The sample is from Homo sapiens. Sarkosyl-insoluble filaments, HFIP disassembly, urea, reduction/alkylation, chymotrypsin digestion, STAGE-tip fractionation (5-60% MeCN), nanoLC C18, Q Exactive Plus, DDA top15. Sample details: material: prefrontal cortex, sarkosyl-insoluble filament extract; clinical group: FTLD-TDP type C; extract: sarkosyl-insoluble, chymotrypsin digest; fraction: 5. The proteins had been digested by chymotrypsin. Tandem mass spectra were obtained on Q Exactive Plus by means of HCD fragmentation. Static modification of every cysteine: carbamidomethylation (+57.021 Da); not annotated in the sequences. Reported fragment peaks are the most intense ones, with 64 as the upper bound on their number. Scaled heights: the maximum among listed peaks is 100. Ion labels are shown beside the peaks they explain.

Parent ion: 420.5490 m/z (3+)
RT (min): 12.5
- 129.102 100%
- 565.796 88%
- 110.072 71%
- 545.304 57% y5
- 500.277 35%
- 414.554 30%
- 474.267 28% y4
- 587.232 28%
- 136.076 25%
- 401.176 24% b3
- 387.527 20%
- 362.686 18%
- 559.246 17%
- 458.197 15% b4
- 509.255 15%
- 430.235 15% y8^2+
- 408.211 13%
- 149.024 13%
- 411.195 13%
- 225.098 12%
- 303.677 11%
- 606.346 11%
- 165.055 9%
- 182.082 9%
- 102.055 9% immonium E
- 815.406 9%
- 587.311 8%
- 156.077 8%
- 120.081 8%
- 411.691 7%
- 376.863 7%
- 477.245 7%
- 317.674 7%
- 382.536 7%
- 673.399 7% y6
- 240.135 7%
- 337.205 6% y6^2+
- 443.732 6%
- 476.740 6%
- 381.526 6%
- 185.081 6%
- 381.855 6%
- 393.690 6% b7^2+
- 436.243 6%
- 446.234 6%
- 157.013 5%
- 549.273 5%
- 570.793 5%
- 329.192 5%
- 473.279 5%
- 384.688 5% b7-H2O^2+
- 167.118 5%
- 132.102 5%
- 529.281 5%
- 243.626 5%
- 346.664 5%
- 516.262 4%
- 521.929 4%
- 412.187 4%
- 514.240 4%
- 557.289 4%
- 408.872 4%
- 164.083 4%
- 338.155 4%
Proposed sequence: REDGEKAAREV
Conf.: 99%
Mods: none; Elemental formula: C50H86N18O20; Monoisotopic mass: 1258.6266 Da; Matched intensity: 19%; Cleavages seen: 5 of 10; Order not shown by the fragments: R1-D3, A8-V11